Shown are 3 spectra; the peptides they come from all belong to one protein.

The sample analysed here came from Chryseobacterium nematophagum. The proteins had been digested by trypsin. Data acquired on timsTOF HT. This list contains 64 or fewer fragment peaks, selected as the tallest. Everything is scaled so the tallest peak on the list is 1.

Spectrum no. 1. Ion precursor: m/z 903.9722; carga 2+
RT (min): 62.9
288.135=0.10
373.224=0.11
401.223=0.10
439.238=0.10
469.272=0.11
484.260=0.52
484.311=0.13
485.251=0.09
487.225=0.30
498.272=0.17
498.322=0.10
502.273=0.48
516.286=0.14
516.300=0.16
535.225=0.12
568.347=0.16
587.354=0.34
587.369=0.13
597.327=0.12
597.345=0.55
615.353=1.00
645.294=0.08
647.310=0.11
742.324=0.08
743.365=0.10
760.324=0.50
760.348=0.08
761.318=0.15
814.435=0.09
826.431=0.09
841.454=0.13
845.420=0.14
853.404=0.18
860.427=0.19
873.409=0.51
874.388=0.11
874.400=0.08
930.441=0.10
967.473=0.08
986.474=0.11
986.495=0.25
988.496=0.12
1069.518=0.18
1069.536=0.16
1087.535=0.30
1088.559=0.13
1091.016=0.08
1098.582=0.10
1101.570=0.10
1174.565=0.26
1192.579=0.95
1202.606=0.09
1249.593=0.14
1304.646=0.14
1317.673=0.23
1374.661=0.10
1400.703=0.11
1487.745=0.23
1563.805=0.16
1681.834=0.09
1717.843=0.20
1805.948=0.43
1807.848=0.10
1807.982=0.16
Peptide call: VMGITIPEIM(+15.99)TGDILTS, 0.99
Assigned peaks:
b6	615.353
y11	1192.579
b6-H2O	597.345
b5-H2O	484.260
b5	502.273
internal PEIM(+15.99)	487.225
y11-H2O	1174.565
b14	1487.745
y8	853.404
b8	841.454
b10	1101.570
b13	1374.661
b4	401.223
b3	288.135
b11	1202.606
internal PEIM(+15.99)TG	645.294

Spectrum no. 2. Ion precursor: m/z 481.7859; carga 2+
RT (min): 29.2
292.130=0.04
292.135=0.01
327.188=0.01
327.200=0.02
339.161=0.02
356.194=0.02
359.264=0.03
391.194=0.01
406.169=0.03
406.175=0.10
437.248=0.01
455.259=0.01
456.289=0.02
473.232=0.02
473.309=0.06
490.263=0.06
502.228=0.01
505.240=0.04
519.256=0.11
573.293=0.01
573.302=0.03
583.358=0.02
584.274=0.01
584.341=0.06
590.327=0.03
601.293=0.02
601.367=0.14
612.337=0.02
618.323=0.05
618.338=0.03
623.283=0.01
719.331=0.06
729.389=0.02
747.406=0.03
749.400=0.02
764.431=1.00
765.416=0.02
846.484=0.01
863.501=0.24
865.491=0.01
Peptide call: VVYQNLVK, 0.99
Assigned peaks:
y6	764.431
y7	863.501
y5	601.367
internal YQNL	519.256
internal YQN	406.175
y4	473.309
y5-NH3	584.341
b4	490.263
internal YQ	292.130
internal VYQN	505.240
y6-NH3	747.406
y3	359.264
internal QNL	356.194
internal VYQ	391.194
internal QNLV	455.259

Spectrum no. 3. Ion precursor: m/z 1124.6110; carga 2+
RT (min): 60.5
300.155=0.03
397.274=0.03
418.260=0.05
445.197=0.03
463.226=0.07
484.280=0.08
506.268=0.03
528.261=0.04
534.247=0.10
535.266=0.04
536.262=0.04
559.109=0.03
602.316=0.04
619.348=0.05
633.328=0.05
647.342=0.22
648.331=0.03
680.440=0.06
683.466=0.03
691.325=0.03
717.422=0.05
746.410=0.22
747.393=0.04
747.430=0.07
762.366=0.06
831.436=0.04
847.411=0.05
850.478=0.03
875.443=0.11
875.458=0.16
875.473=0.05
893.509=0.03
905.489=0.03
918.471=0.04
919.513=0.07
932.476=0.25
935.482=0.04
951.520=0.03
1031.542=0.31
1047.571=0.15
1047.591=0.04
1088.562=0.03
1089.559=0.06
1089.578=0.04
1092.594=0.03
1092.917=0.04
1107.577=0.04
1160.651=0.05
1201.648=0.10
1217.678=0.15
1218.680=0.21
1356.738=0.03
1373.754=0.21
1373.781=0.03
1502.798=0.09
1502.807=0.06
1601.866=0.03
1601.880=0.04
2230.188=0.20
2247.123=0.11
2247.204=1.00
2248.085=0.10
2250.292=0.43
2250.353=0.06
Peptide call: LAYDALVEGVGLQTTDALSAIK, 0.99
Assigned peaks:
b10	1031.542
b9	932.476
b7	746.410
b6	647.342
y14	1373.754
y12 M+1	1218.680
b8	875.458
y10	1047.571
y12	1217.678
b12	1201.648
b4	463.226
y9	919.513
y15	1502.807
y7	717.422
y11	1160.651
a6	619.348
y16	1601.880
y18^2	893.509
b11	1088.562
internal DAL	300.155
y14-NH3	1356.738

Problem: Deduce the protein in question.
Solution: 2,3-bisphosphoglycerate-independent phosphoglycerate mutase (gpmI, A0A3M7LCH8).

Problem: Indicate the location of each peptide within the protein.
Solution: VVYQNLVK (73-80), LAYDALVEGVGLQTTDALSAIK (199-220), VMGITIPEIMTGDILTS (497-513).

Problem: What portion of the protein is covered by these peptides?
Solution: Covered residues: 47/513 (9%).